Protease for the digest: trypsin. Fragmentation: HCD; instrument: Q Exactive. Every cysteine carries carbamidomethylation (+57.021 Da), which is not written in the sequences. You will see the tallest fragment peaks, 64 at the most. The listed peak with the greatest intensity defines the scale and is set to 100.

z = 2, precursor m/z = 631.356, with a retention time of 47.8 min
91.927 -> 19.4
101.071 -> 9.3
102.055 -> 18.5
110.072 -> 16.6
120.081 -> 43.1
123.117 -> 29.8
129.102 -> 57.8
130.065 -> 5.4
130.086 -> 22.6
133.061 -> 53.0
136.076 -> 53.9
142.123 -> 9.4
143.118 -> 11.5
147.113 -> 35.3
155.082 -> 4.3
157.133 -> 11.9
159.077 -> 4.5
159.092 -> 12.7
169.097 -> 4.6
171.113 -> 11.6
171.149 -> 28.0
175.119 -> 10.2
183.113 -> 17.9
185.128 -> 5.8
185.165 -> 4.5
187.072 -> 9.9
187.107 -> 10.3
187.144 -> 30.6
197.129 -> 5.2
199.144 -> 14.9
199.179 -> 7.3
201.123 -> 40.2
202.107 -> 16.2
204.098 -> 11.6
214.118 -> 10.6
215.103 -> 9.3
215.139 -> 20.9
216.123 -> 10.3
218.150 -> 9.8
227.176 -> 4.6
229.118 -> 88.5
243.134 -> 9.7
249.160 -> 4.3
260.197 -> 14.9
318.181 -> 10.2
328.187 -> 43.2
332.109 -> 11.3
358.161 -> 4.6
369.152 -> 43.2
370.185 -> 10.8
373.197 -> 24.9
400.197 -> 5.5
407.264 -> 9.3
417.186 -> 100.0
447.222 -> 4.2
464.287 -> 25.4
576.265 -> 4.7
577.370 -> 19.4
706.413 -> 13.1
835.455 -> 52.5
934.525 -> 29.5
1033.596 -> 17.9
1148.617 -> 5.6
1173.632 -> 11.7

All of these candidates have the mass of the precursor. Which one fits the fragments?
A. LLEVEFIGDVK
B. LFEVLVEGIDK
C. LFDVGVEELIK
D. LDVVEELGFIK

D, namely LDVVEELGFIK. Matching the b and y ions to the spectrum gives 3 for A, 2 for B, 3 for C and 12 for D.

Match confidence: 0.99
Assigned peaks: b(2) 229.12, y(1)-H2O 129.10, y(7) 835.46, b(3) 328.19, immonium F 120.08, a(2) 201.12, y(1) 147.11, y(8) 934.53, y(4) 464.29, y(1)-NH3 130.09, y(5) 577.37, immonium E 102.06, y(9) 1033.60, y(2) 260.20, y(6) 706.41, int LGF 318.18, y(3) 407.26, y(10) 1148.62, int VEE 358.16, int ELGF 447.22